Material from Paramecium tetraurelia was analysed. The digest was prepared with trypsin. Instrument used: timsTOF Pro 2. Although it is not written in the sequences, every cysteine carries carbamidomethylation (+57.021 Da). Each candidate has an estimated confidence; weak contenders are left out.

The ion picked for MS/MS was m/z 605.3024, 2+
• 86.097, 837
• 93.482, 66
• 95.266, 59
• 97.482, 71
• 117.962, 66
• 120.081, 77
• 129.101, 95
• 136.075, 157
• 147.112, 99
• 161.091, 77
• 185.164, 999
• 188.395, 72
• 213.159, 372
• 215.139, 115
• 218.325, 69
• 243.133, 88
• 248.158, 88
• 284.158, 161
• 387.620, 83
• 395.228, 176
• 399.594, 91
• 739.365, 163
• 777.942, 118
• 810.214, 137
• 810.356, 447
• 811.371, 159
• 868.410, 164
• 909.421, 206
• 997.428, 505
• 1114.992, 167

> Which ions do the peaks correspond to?
- y1 +K, 147.112
- y2 +T, 248.158
- y3 +F, 395.228
- y6 +NTE, 739.365
- y7 +E, 868.410
- y8 +E, 997.428
- b2 +VL, 213.159
- y1-H2O, 129.101
- a2, 185.164
- LE-CO internal, 215.139
- LE internal, 243.133
- immonium L/I, 86.097
- immonium F, 120.081

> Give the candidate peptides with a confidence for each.
1) VLEENTEFTK 99%

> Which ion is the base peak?
m/z 185.164 is due to a2, that is, the first 2 residues (VL), charge 1+, minus CO.

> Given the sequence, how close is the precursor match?
Calculation gives m/z 605.3035, hence an error of -1.8 ppm.

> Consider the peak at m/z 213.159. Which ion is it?
Identity of m/z 213.159: b2 - the first 2 residues (VL), charge 1+.

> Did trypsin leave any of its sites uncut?
No site was missed.